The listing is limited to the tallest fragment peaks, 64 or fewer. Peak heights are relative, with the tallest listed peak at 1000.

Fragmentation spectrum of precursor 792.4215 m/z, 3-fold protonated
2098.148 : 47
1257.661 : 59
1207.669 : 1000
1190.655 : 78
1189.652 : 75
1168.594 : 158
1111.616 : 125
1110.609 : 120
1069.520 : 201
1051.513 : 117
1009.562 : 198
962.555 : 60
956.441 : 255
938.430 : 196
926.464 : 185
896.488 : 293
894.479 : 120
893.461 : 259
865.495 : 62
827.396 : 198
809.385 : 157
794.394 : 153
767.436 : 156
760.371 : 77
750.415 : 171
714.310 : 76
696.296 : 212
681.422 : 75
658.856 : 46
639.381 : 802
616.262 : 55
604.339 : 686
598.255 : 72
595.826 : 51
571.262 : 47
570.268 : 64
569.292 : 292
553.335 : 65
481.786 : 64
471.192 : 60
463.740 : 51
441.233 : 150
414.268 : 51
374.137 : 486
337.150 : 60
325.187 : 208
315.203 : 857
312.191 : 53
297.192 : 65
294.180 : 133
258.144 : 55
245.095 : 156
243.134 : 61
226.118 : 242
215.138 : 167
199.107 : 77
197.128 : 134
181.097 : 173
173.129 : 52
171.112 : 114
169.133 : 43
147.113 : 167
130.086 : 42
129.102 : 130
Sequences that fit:
1) ELPM(ox)EPVGSLVPTLEQPQVPAK (99%)
Formula: C106H175N25O34S
Backbone bonds with an ion: 13 of 21
Protein: Killer cell lectin-like receptor subfamily G member 2 (KLRG2, A4D1S0)
Taxon: Homo sapiens
Order not shown by the fragments: E1-L2, P3-E5, P6-S9, P17-Q18, P20-A21
Matched peaks:
147.113 → y1
315.203 → y3
414.268 → y4
639.381 → y6
767.436 → y7
896.488 → y8
1009.562 → y9
1110.609 → y10
1207.669 → y11
604.339 → y11²⁺
243.134 → b2
616.262 → b5
956.441 → b9
1069.520 → b10
1168.594 → b11
129.102 → y1-H2O
130.086 → y1-NH3
297.192 → y3-H2O
750.415 → y7-NH3
1189.652 → y11-H2O
1190.655 → y11-NH3
595.826 → y11-NH3²⁺
598.255 → b5-H2O
938.430 → b9-H2O
1051.513 → b10-H2O
215.138 → a2
312.191 → a3
169.133 → int(PV-CO)
171.112 → int(PT-CO)
181.097 → int(PT-H2O)
197.128 → int(PV)
199.107 → int(PT)
226.118 → int(QP)
245.095 → int(PM(ox))
258.144 → int(GSL)
325.187 → int(PQV)
374.137 → int(PM(ox)E)
441.233 → int(PTLE)
471.192 → int(PM(ox)EP)
553.335 → int(PVGSLV)
569.292 → int(PTLEQ)
1111.616 → y10+i

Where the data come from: The sample is from Homo sapiens. Spectra were acquired by HCD fragmentation.